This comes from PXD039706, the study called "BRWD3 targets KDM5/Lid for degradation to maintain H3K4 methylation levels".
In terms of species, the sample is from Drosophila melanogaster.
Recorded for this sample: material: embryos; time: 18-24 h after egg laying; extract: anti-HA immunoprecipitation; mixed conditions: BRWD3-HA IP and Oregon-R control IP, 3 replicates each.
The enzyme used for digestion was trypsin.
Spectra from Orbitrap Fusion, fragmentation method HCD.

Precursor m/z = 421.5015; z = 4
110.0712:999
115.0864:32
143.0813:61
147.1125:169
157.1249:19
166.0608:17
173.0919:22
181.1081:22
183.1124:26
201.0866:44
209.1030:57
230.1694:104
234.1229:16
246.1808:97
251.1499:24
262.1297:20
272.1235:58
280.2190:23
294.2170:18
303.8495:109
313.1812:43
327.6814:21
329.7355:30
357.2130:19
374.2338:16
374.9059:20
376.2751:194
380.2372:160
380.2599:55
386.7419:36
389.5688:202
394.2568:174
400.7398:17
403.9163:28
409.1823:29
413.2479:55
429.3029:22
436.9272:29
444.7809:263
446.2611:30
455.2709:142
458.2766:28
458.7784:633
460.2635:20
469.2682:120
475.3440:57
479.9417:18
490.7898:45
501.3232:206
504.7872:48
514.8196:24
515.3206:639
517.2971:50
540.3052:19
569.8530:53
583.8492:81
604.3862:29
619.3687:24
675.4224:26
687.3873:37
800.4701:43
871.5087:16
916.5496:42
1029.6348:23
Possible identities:
  K(tmt)AEELHAAEVK(tmt) 50%
  (tmt)-KAEELHAAEVK(tmt) 45%
Peak labels, taking the likeliest candidate:
m/z 110.0712: Imm-H
m/z 230.1694: whole tag
m/z 272.1235: internal AAE
m/z 313.1812: b6^3+
m/z 376.2751: y1
m/z 400.7398: b5^2+
m/z 409.1823: internal HAAE
m/z 429.3029: b2
m/z 460.2635: b6-18^2+
m/z 469.2682: b6^2+
m/z 475.3440: y2
m/z 504.7872: b7^2+
m/z 540.3052: b8^2+
m/z 604.3862: y3
m/z 675.4224: y4
m/z 687.3873: b4
m/z 800.4701: b5